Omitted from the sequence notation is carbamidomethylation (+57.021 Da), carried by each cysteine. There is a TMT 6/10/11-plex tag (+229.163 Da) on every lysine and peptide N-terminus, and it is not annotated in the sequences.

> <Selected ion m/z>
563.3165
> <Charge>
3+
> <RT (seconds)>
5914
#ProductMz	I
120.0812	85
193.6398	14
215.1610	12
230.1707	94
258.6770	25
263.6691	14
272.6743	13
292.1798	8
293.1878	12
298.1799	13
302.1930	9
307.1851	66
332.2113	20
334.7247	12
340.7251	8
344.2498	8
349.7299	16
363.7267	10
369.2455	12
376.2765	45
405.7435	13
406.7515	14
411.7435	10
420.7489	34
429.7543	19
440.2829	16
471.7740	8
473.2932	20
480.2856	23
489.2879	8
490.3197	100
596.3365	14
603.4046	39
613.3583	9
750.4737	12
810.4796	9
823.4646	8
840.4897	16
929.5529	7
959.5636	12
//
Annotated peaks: 490.3197 [y(2)] | 230.1707 [tag ion] | 120.0812 [imm F] | 307.1851 [b(4)-H3PO4(2+)] | 376.2765 [y(1)] | 603.4046 [y(3)] | 420.7489 [b(6)-H3PO4(2+)] | 473.2932 [y(2)-NH3] | 440.2829 [b(2)-NH3] | 840.4897 [b(6)-H3PO4] | 263.6691 [b(3)-H2O(2+)] | 193.6398 [b(1)(2+)] | 272.6743 [b(3)(2+)] | 750.4737 [y(4)] | 363.7267 [b(5)-H3PO4(2+)] | 613.3583 [b(4)-H3PO4]
Possible identities: {"RASS(+79.97)LNFLNK": "tentative", "RAS(+79.97)SLNFLNK": "tentative"}
Protein: Kinesin light chain 2 (Klc2, O88448)
Protein's organism: Mus musculus
Precursor neutral mass: 1686.928 Da

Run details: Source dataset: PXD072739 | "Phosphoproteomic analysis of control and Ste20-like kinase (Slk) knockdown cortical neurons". Sample origin: Mus musculus. Conditions of this sample: material: cultured cortical neurons; time: 14-15 days in vitro; medium: Basal Medium Eagle with B-27, FBS, glucose, L-glutamine; extract: phosphopeptide enrichment; mixed conditions: control vector (channels 126-128C) and Slk knockdown shRNA (channels 129N-131). The proteins were cleaved with trypsin. MS/MS on Q Exactive, fragmentation by HCD.